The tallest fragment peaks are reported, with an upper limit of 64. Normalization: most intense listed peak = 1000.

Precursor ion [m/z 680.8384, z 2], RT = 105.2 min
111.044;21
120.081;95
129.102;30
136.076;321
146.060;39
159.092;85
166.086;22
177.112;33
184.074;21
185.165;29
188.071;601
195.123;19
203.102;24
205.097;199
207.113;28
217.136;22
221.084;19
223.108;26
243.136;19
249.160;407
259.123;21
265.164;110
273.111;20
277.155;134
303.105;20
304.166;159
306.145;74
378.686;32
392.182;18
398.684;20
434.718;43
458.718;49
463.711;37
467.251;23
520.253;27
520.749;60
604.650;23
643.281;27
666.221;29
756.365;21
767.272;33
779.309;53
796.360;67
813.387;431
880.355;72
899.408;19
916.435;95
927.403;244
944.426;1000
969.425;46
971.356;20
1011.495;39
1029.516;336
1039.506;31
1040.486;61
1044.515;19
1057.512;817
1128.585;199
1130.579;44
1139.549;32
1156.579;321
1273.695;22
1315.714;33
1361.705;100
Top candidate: QERDNLGMLVW (0.99)
Mods: none
Molecular formula: C59H93N17O18S
Calculated mass: 1359.6605 Da
Precursor mass error: +1.3 ppm
Explained intensity: 60%
Bond coverage: 6 of 10
Protein: REST corepressor 1 (RCOR1, Q9UKL0)
Position in protein: 128-138
Protein's organism: Homo sapiens
Peak identities:
205.10	y1
304.17	y2
643.28	b5
756.37	b6
378.69	b6 2+
813.39	b7
944.43	b8
1057.51	b9
1156.58	b10
796.36	b7-NH3
398.68	b7-NH3 2+
927.40	b8-NH3
463.71	b8-H2O 2+
1039.51	b9-H2O
1040.49	b9-NH3
520.25	b9-H2O 2+
520.75	b9-NH3 2+
1139.55	b10-NH3
916.44	a8
1029.52	a9
1128.59	a10
159.09	W immonium

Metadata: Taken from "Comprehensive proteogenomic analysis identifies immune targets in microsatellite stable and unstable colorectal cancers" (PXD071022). Organism(s): Homo sapiens. Recorded for this sample: material: primary tumor tissue (sigmoid colon); clinical group: colon adenocarcinoma; extract: HLA class I peptides (W6/32 immunoprecipitation). Enzyme field: none; sample not digested. Spectra were acquired on Orbitrap Ascend.